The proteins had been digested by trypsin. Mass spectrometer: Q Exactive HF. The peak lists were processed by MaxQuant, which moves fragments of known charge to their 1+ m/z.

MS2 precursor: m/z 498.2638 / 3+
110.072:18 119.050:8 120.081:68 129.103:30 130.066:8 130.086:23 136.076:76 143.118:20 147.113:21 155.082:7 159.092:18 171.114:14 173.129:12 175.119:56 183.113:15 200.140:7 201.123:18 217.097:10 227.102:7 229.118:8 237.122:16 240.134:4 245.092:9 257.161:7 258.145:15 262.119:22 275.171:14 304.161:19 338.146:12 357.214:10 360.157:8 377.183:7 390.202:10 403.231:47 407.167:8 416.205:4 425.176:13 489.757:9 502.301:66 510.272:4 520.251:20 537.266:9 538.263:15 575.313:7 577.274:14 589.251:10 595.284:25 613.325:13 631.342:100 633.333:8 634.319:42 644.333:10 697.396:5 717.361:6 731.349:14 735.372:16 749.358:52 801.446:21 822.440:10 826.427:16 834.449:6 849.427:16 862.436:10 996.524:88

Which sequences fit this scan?
EAHSIGPGIEVVER 0.99

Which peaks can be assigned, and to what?
y1 175.119 | y2 304.161 | y3 403.231 | y4 502.301 | y5 631.342 | y7 801.446 | b3 338.146 | b4 425.176 | b5 538.263 | b6 595.284 | b8 749.358 | b9 862.436 | y5-H2O 613.325 | b4-H2O 407.167 | b5-H2O 520.251 | b6-H2O 577.274 | b8-H2O 731.349 | a9 834.449 | int IG-CO 143.118 | int GP 155.082 | int IG 171.114 | int SI-CO 173.129 | int SI-H2O 183.113 | int SI 201.123 | int EV 229.118 | int SIG-H2O 240.134 | int SIG 258.145 | imm. H 110.072

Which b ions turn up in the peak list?
b3, b4, b5, b6, b8 and b9.

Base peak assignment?
Identity of m/z 631.342: y5 - the last 5 residues (EVVER), charge 1+.

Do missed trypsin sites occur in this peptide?
No site was missed.